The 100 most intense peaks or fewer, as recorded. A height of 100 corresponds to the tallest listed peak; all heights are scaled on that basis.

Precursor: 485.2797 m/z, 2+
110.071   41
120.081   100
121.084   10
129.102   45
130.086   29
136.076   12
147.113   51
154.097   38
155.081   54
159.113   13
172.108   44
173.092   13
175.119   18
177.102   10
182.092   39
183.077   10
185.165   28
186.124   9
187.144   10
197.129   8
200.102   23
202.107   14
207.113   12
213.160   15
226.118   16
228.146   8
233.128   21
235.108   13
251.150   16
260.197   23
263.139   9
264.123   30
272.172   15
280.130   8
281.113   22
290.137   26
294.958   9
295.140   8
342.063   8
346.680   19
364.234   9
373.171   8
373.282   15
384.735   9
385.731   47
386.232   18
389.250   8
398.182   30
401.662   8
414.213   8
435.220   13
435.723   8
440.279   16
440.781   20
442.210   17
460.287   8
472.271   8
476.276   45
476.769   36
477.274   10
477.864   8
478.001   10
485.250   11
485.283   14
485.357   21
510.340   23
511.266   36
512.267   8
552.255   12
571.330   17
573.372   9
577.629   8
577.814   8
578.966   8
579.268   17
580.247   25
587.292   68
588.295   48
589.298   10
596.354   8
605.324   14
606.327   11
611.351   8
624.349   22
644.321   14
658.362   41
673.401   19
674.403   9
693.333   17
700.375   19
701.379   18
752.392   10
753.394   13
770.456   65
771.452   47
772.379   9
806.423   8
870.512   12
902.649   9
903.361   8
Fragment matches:
147.113,y1
260.197,y2
373.282,y3
510.340,y4
673.401,y5
770.456,y6
385.731,y6++
200.102,b2
129.102,y1-H2O
130.086,y1-NH3
182.092,b2-H2O
183.077,b2-NH3
280.130,b3-NH3
442.210,b4-H2O
579.268,b5-H2O
580.247,b5-NH3
290.137,b5-H2O++
693.333,b6-NH3
346.680,b6-H2O++
806.423,b7-NH3
172.108,a2
476.276,precursor-H2O++
476.769,precursor-NH3++
485.283,precursor++
364.234,int HLL
398.182,int PYH
414.213,int YHL
511.266,int PYHL
624.349,int PYHLL
110.071,Imm-H
136.076,Imm-Y
386.232,y6++ 13C
477.274,precursor-NH3++ 13C
512.267,int PYHL 13C
674.403,y5 13C
Best hit: QAPYHLLK
Reliability: high
Formula: C46H72N12O11
Backbone bonds with an ion: 6 of 7
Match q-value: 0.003
From protein: pyridoxal 5'-phosphate synthase (glutamine hydrolyzing) (A0A0F7SIU1)
Taxon: Phaffia rhodozyma
Cleavage: one end was not made by the enzyme
Residues whose order the peaks leave open: Q1-A2

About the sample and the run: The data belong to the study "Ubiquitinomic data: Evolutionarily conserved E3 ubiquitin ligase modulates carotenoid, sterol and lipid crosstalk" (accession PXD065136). Species of origin: Phaffia rhodozyma. The digesting enzyme was trypsin. Acquired on Q Exactive HF-X with HCD.